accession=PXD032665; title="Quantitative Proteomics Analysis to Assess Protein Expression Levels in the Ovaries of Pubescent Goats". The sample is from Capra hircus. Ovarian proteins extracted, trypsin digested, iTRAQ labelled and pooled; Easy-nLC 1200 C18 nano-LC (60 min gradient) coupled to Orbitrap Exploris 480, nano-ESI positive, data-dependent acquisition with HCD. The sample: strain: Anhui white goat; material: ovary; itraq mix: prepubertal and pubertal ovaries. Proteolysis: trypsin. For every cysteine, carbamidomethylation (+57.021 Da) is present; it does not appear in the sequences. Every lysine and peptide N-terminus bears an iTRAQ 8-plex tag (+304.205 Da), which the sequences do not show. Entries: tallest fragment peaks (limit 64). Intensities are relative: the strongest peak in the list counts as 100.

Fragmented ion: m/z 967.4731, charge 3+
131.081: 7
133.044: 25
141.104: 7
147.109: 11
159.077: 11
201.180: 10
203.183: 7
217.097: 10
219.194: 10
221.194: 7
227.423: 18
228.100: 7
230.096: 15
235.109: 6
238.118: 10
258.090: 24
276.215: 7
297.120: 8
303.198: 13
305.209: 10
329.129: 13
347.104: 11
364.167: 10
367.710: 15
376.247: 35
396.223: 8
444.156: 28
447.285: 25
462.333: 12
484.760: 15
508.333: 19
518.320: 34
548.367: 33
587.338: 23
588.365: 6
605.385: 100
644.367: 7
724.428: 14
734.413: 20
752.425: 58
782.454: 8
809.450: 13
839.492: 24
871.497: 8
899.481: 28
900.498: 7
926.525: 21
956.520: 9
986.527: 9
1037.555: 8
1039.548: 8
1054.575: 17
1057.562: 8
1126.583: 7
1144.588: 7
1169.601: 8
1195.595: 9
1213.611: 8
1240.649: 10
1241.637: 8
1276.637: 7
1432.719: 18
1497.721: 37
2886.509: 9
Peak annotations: no assignments
Peptide call: unidentified